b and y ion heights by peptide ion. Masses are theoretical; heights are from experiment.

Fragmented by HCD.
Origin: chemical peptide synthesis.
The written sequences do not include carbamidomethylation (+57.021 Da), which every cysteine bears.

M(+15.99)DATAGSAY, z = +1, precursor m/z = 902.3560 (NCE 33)
253.118 12 y2
263.070 86 b2
334.107 100 b3
435.154 42 b4
506.192 17 b5
563.213 15 b6
650.245 16 b7

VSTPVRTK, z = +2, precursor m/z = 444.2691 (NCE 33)
147.113 4 y1
187.108 11 b2
248.160 2 y2
300.695 39 y5^2
351.219 13 y6^2
394.735 2 y7^2
404.262 5 y3
503.330 14 y4
600.383 100 y5
640.378 1 b6
701.430 29 y6
788.462 42 y7

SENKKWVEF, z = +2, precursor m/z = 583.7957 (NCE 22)
166.086 13 y1
217.082 19 b2
295.129 17 y2
331.125 4 b3
394.197 4 y3
436.735 9 b7^2
459.220 3 b4
475.758 44 y7^2
501.256 100 b8^2
540.280 5 y8^2
580.277 4 y4
587.315 10 b5
708.372 9 y5
773.394 9 b6
836.466 5 y6
872.462 33 b7
950.509 9 y7
1001.505 7 b8

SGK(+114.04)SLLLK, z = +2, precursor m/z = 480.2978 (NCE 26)
145.061 12 b2
147.113 100 y1
260.197 47 y2
373.281 23 y3
387.199 49 b3
408.271 52 y6^2
436.782 38 y7^2
474.231 5 b4
486.365 10 y4
573.397 78 y5
587.315 12 b5
700.399 31 b6
813.483 38 b7
815.535 16 y6
872.556 5 y7

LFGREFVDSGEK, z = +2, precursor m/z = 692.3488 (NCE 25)
147.113 25 y1
261.160 4 b2
276.155 5 y2
333.177 8 y3
420.209 100 y4
474.282 2 b4
535.236 9 y5
562.273 5 y10^2
603.325 4 b5
619.296 3 b11^2
634.304 4 y6
635.807 8 y11^2
750.393 4 b6
781.373 3 y7
849.462 12 b7
910.415 4 y8
964.489 84 b8
1051.521 6 b9
1108.542 7 b10
1123.538 4 y10
1237.585 32 b11